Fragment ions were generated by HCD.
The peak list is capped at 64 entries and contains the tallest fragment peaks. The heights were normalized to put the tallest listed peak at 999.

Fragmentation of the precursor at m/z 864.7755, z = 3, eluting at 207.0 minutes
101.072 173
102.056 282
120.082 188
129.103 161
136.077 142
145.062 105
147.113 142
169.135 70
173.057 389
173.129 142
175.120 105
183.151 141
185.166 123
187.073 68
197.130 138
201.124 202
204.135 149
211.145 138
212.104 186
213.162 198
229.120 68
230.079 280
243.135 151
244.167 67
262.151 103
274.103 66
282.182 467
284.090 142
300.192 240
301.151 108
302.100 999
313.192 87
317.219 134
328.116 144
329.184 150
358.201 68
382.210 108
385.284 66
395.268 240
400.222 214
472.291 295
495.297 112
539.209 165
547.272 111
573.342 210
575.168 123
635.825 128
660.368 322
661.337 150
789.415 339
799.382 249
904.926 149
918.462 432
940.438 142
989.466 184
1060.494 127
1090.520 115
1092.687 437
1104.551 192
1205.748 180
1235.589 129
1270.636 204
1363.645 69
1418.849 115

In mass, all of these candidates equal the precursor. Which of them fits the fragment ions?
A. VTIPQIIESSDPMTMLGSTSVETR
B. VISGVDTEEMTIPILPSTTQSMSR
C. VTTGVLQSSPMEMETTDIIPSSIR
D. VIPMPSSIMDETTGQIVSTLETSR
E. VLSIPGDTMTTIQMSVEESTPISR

Choose E, VLSIPGDTMTTIQMSVEESTPISR.

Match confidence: very high, 99%
Explained peaks: 101.07: imm. Q; 102.06: imm. E; 175.12: y1; 185.17: a2; 213.16: b2; 262.15: y2; 274.10: int(GDT); 282.18: b3-H2O; 300.19: b3; 395.27: b4-H2O; 472.29: y4; 573.34: y5; 660.37: y6; 789.42: y7; 918.46: y8; 1090.52: y20++; 1104.55: y10; 1235.59: y11; 1363.65: y12